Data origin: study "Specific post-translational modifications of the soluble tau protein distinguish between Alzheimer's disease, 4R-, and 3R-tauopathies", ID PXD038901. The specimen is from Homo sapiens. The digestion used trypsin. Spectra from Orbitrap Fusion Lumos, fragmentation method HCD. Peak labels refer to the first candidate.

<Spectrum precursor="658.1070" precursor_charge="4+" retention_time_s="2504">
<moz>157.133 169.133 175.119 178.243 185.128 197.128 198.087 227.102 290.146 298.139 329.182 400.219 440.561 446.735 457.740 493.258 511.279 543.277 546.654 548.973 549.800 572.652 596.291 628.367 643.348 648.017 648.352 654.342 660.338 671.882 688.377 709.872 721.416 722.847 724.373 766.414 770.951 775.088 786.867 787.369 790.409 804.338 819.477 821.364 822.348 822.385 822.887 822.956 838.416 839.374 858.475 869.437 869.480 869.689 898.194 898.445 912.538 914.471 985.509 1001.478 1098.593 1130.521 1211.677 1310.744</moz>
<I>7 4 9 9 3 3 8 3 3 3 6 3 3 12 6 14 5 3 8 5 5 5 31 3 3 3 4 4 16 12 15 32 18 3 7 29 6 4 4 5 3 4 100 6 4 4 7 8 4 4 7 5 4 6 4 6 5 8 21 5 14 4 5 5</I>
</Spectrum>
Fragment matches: y12++ at 709.872, y10++ at 596.291, y13++ at 766.414, b9+ at 985.509, y11++ at 660.338, b6+ at 688.377, b9++ at 493.258, b10+ at 1098.593, y7++ at 446.735, y1+ at 175.119, b8+ at 914.471, y14++ at 822.956, internal-AI-CO at 157.133, y15++ at 858.475, b8++ at 457.740, y13+++ at 511.279, b11+ at 1211.677, y14+++ at 548.973, b12+ at 1310.744, b10++ at 549.800, y15+++ at 572.652, b16++ at 869.480, y17+++ isotope at 648.352, internal-PE at 227.102, y17+++ at 648.017, internal-AI at 185.128, y2+ at 290.146, internal-PEA at 298.139, y11+++ at 440.561
First choice: VVRDAFPEAIIVKPSDIFGREDR 90%
Mods: none; Formula: C118H189N33O35; Calculated monoisotopic mass: 2628.4024 Da; Error: -1.3 ppm; Explained intensity: 50%